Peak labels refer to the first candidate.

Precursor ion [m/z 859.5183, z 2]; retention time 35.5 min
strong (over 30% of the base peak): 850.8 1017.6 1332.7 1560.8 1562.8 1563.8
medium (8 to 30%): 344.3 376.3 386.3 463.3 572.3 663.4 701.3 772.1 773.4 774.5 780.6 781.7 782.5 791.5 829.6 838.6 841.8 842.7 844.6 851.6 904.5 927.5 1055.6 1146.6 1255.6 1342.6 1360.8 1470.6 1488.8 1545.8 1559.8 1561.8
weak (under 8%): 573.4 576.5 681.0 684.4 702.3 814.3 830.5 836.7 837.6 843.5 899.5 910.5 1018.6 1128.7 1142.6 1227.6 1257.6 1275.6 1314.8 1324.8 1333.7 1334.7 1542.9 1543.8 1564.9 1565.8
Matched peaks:
y_1: 376.3
b_1: 386.3
y_2: 463.3
b_3: 572.3
b_3 M+1: 573.4
y_3: 576.5
y_4: 663.4
b_4-NH3: 684.4
b_4: 701.3
b_4 M+1: 702.3
y_5-H2O: 773.4
y_5-H2O M+1: 774.5
y_5: 791.5
b_5: 814.3
prec-H2O^2: 850.8
a_6: 899.5
y_6: 904.5
b_6-NH3: 910.5
b_6: 927.5
y_7: 1017.6
y_7 M+1: 1018.6
b_7: 1055.6
y_8-H2O: 1128.7
b_8: 1142.6
y_8: 1146.6
a_9: 1227.6
b_9: 1255.6
y_9-H2O: 1257.6
y_9: 1275.6
b_10-H2O: 1324.8
y_10: 1332.7
y_10 M+1: 1333.7
b_10: 1342.6
Top candidate: [+229.1629]-RGEELLQSLSK[+229.1629]
Conf.: almost certain, 99%
Calculated monoisotopic mass: 1717.0140 Da
Matched intensity: 52%
Cleavages seen: 10 of 10
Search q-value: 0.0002
Protein match: Stalled ribosome sensor GCN1 (Gcn1, E9PVA8)
Protein's organism: Mus musculus
Observed mass: 1717.022 Da
Order not fixed by the main ion series: none

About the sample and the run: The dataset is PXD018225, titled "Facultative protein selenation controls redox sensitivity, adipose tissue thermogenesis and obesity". The sample originates from Mus musculus. Proteins were digested with trypsin. Tandem mass spectra were obtained on LTQ Orbitrap Velos by means of CID fragmentation. MS2 resolution: low (0.5 m/z tolerance).